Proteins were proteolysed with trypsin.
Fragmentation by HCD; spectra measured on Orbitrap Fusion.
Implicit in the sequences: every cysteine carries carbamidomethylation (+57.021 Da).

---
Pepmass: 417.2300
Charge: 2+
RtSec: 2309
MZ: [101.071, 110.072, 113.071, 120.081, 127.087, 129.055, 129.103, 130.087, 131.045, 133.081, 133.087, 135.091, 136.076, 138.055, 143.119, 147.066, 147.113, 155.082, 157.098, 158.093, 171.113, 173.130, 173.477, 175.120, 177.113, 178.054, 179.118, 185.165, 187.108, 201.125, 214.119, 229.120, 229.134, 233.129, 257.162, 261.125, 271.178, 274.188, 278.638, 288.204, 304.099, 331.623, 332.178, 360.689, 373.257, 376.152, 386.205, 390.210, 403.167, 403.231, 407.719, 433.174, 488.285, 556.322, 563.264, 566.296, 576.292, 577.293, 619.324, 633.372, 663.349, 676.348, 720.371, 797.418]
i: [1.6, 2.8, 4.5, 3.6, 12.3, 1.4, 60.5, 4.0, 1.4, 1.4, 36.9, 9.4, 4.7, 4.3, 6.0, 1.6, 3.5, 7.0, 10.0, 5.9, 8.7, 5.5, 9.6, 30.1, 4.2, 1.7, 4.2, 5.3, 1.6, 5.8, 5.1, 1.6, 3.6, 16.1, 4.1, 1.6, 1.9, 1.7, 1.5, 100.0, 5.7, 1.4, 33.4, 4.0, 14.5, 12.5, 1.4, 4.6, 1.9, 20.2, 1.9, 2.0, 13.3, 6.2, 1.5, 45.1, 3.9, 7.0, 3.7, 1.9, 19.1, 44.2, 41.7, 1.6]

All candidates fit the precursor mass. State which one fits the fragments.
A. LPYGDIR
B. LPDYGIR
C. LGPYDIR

Choice C, LGPYDIR.

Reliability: 99%
Matched peaks:
mz,ion
127.087,internal GP-CO
136.076,imm Y
143.119,a2
155.082,internal GP
158.093,y1-NH3
171.113,b2
175.120,y1
201.125,internal DI-CO
229.120,internal DI
233.129,internal PY-CO
261.125,internal PY
271.178,y2-NH3
288.204,y2
332.178,y5^2
360.689,y6^2
376.152,internal PYD
386.205,y3-NH3
403.231,y3
433.174,internal GPYD
566.296,y4
663.349,y5
720.371,y6